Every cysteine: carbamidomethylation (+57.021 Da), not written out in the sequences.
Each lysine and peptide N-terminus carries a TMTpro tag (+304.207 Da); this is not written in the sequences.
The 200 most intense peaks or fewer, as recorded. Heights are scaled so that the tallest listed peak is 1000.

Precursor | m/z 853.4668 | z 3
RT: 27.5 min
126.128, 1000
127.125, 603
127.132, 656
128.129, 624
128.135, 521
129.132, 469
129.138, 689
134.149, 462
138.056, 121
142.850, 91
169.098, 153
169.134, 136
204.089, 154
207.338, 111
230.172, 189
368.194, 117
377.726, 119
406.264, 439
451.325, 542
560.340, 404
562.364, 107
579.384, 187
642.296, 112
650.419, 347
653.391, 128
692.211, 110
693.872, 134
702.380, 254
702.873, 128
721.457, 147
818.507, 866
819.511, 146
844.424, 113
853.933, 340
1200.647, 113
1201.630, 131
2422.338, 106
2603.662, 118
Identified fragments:
reporter ion: 126.13
y5: 818.51
reporter ion: 129.14
reporter ion: 127.13
reporter ion: 128.13
reporter ion: 127.13
y1: 451.33
reporter ion: 128.14
reporter ion: 129.13
reporter ion: 134.15
b1: 406.26
b3: 560.34
y3: 650.42
y2: 579.38
internal-PA: 169.10
y4: 721.46
y5 isotope: 819.51
internal-QPAA: 368.19
Peptide candidates:
#1 TPGPPSSQGSPVDTQPAAQK | probable, 90%
Chemical formula: C98[13C]14H182N26[15N]4O37 | Mass error: +6.0 ppm | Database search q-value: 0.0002 | From protein: Synaptojanin-1 (Synj1, Q8CHC4) | Measured neutral mass: 2557.379 Da

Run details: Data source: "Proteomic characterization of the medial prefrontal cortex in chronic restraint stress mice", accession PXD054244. The origin of the sample is Mus musculus. Proteins were digested with trypsin. Note that the instrument was Orbitrap Fusion Lumos.